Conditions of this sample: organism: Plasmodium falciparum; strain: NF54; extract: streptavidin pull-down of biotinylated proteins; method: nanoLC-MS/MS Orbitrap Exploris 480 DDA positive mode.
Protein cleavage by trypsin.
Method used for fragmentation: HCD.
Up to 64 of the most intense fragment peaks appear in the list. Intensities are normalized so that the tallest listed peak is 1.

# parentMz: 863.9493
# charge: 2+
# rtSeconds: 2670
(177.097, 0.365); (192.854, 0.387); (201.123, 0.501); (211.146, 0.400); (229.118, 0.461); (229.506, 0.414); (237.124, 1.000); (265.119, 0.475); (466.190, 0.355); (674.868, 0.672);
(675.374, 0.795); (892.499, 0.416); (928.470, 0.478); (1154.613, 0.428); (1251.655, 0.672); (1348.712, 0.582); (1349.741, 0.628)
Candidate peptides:
* TYNPPLIAVWDFYK: probable, 90%
Formula: C86H119N17O21
Calculated mass: 1725.8766 Da
Share of listed intensity explained: 56%
Bond coverage: 5 of 13
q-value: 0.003
Precursor neutral mass: 1725.884 Da
Stretches of unproven order: T1-Y2, A8-K14
Assigned peaks: a2 = 237.12 | b2 = 265.12 | y11^2 = 674.87 | y11^2 isotope = 675.37 | y7 = 928.47 | y9 = 1154.61 | y10 = 1251.66 | y11 = 1348.71